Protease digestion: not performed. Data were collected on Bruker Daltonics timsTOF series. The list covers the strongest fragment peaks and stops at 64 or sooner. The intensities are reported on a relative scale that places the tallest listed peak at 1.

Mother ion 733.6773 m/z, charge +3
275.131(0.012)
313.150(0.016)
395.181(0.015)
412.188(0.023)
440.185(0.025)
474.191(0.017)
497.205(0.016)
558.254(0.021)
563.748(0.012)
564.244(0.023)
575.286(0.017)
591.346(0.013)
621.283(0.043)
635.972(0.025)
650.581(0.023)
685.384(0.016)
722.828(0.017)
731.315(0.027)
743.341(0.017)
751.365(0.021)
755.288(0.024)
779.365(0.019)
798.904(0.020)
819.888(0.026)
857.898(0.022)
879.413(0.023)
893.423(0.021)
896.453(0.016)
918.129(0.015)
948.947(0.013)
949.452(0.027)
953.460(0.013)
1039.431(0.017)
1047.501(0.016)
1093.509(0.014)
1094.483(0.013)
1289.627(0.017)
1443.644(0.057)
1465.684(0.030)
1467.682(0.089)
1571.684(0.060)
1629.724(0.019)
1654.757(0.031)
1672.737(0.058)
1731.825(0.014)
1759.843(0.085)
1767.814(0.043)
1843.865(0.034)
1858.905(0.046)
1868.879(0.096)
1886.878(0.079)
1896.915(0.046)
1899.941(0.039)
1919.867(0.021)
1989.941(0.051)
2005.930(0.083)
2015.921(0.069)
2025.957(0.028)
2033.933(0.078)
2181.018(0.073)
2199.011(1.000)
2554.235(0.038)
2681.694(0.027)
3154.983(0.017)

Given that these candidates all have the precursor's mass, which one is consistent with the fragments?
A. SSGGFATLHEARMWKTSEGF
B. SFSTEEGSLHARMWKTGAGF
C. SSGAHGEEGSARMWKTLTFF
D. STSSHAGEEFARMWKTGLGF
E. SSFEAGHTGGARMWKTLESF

C. Matching b and y ions: 1 for A, 2 for B, 13 for C, 1 for D and 1 for E.

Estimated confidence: 99%
Ions assigned: 2199.011 precursor, 1868.879 b18-H2O, 1759.843 y15, 2005.930 a19, 1886.878 b18, 2033.933 b19, 2015.921 b19-H2O, 1571.684 b15, 1672.737 b16, 1896.915 y16, 1767.814 b17-H2O, 1654.757 b16-H2O, 949.452 y16++ isotope, 440.185 b5, 755.288 b8, 412.188 a5, 893.423 b17++, 1047.501 y19-H2O++, 313.150 y2, 497.205 b6, 948.947 y16++, 563.748 b12++